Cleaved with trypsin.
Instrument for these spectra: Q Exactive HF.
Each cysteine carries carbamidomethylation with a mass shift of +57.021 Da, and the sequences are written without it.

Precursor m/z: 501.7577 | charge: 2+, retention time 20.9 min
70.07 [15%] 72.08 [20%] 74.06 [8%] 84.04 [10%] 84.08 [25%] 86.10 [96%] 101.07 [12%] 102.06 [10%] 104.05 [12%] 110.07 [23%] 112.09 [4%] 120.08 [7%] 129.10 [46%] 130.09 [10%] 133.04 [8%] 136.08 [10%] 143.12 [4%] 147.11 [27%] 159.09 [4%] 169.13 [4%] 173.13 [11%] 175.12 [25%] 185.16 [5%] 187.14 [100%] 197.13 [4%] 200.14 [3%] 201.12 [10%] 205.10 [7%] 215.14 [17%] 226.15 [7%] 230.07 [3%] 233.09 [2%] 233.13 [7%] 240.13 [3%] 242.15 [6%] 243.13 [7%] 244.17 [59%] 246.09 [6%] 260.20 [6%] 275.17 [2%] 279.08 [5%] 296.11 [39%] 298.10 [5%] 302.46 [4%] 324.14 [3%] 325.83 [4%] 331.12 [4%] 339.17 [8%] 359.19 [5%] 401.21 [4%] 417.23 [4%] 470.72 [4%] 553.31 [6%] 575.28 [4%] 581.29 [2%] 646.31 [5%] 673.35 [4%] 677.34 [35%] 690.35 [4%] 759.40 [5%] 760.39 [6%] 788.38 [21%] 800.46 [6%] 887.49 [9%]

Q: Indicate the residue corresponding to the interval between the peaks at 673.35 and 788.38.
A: The gap comes to 115.03. The residue that fits is aspartate (D), residue mass 115.03.

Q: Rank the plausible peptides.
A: TIDNTVDPK [very strong]

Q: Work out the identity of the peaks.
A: 147.11 [y1], 244.17 [y2], 359.19 [y3], 673.35 [y6], 788.38 [y7], 215.14 [b2], 129.10 [y1-H2O], 130.09 [y1-NH3], 226.15 [y2-H2O], 197.13 [b2-H2O], 74.06 [a1], 187.14 [a2], 173.13 [internal-TV-CO], 201.12 [internal-TV], 230.07 [internal-DN], 331.12 [internal-DNT], 70.07 [imm. P], 72.08 [imm. V], 84.08 [imm. K-NH3], 86.10 [imm. L/I]

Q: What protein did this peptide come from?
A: Extended synaptotagmin-2 (A0A7M7IN61), residues 372 to 380 (other genes whose proteins hold it: 2).

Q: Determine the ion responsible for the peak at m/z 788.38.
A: For m/z 788.38, the assignment is y7: the last 7 residues (DNTVDPK), charge 1+.